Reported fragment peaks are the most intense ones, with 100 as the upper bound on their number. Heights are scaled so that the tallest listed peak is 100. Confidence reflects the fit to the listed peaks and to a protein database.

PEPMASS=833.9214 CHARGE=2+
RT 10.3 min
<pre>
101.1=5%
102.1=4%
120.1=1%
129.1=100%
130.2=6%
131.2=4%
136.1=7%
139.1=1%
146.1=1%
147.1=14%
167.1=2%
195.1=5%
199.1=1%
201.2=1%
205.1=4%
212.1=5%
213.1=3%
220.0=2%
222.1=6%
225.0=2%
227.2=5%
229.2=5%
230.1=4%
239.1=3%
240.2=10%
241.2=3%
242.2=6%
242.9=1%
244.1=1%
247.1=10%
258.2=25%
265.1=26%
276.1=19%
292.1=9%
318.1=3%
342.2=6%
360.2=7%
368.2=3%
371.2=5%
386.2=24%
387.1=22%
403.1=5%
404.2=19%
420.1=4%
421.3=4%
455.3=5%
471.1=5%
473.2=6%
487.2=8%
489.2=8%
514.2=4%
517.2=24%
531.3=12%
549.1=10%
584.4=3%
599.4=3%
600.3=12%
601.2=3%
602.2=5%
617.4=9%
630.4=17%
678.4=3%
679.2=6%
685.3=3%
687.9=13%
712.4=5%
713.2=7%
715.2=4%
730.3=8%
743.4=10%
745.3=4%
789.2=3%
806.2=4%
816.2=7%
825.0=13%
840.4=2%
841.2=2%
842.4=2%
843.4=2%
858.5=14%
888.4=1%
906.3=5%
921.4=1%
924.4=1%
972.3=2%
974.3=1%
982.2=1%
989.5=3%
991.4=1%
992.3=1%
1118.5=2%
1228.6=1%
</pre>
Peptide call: EYKQEMDLLLQEK
Match confidence: very high
Alternatives: -
Mods: none
Monoisotopic mass: 1665.8284 Da
Mass error: -0.1 ppm
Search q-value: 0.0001
Neutral mass: 1665.828 Da
Ions assigned: 129.1 is y1-H2O, 136.1 is immonium Y, 147.1 is y1, 258.2 is y2-H2O, 265.1 is a2, 276.1 is y2, 386.2 is y3-H2O, 403.1 is b3-H2O, 404.2 is y3 or b3-NH3, 517.2 is y4, 531.3 is b4-H2O, 549.1 is b4, 630.4 is y5, 687.9 is y11^2, 743.4 is y6, 825.0 is precursor-H2O^2, 840.4 is y7-H2O, 858.5 is y7, 906.3 is b7-H2O, 924.4 is b7, 989.5 is y8, 1228.6 is y10-H2O

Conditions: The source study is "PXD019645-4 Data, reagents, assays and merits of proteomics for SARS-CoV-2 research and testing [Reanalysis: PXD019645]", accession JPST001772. Proteins were subjected to digestion with trypsin. Instrument for these spectra: Orbitrap Fusion Lumos. Fragment m/z values are accurate only to about 0.5.